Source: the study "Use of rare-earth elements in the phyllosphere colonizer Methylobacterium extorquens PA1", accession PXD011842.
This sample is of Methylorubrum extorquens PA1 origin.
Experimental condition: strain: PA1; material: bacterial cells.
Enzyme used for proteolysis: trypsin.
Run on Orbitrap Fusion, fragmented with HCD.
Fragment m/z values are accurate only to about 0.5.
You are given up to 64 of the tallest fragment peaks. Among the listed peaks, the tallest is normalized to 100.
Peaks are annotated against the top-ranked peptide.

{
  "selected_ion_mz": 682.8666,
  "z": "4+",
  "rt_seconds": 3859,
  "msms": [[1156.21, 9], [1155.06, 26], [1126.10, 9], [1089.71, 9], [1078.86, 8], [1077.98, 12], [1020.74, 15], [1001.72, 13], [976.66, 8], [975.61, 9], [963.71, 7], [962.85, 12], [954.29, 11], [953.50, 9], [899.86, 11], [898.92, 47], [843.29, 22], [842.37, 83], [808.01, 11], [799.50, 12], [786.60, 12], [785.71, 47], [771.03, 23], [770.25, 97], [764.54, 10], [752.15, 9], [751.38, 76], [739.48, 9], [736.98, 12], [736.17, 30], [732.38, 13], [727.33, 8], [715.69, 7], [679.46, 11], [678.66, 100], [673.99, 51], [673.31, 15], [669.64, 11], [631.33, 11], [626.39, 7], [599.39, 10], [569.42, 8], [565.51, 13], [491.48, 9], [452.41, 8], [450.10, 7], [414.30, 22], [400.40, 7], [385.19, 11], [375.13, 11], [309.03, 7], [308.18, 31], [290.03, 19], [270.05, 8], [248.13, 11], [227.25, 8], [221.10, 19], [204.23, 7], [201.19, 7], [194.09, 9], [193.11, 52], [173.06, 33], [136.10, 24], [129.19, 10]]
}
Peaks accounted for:
- 770.25: y22(3+)
- 842.37: y16(2+)
- 751.38: y21(3+)
- 193.11: a2
- 898.92: y17(2+)
- 785.71: y15(2+)
- 308.18: b3
- 736.17: y14(2+) or b14(2+)
- 1155.06: y22(2+)
- 136.10: immonium Y
- 414.30: y4
- 221.10: b2
- 565.51: y11(2+)
- 1001.72: y10
- 1077.98: y20(2+)
- 799.50: y8
- 962.85: y18(2+)
- 808.01: y23(3+)
- 599.39: y6
- 129.19: y1-H2O
- 1126.10: y21(2+)
- 400.40: y8(2+)
- 204.23: y2
Best hit: GYSIGPDDQLIVDPEKTTSLGKPIGK
Confidence: 99%
Elemental formula: C121H198N30O41
Precursor mass error: +1.5 ppm
Share of listed intensity explained: 54%
Backbone bonds with an ion: 15 of 25
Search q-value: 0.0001
Order not shown by the fragments: G1-Y2, V12-E15, S19-L20, G21-K22, P23-I24, G25-K26